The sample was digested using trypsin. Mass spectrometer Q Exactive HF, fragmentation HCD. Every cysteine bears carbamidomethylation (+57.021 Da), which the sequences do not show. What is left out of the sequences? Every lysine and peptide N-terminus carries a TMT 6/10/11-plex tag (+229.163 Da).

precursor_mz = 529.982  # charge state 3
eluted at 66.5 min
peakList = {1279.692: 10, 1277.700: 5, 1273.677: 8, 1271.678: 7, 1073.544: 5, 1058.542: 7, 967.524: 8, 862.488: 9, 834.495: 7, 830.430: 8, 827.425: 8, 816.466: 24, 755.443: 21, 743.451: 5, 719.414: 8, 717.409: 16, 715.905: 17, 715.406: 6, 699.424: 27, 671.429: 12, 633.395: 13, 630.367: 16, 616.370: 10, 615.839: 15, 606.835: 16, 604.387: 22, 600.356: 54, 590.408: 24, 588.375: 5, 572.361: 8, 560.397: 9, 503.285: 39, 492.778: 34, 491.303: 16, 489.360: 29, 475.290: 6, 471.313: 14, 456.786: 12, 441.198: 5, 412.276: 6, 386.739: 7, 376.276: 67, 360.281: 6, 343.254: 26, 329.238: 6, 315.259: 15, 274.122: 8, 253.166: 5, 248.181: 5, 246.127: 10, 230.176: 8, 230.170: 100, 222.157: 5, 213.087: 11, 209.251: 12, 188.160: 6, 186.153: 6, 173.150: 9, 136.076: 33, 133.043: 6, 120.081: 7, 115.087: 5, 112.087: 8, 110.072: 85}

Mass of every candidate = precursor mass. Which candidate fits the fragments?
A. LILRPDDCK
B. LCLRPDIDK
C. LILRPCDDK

Candidate B. Matches among the b and y ions: 3 for A, 11 for B and 4 for C.

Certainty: almost certain, 99%
Ions assigned:
| m/z | ion |
|---|---|
| 112.09 | Imm-R-17 |
| 133.04 | Imm-C(cam) |
| 230.17 | cleaved tag |
| 315.26 | a1 |
| 343.25 | b1 |
| 376.28 | y1 |
| 386.74 | b4^2 |
| 441.20 | internal-PDID |
| 475.29 | a2 |
| 491.30 | y2 |
| 492.78 | b6^2 |
| 503.29 | b2 |
| 588.38 | a3 |
| 604.39 | y3 |
| 606.84 | b8^2 |
| 616.37 | b3 |
| 719.41 | y4 |
| 755.44 | b4-17 |
| 816.47 | y5 |
| 967.52 | b6-17 |
Likely also present: LGAEVYHTLK [z=3] - b3 471.31, y2 489.36, y3 590.41, b4 600.36, b5 699.42, b6 862.49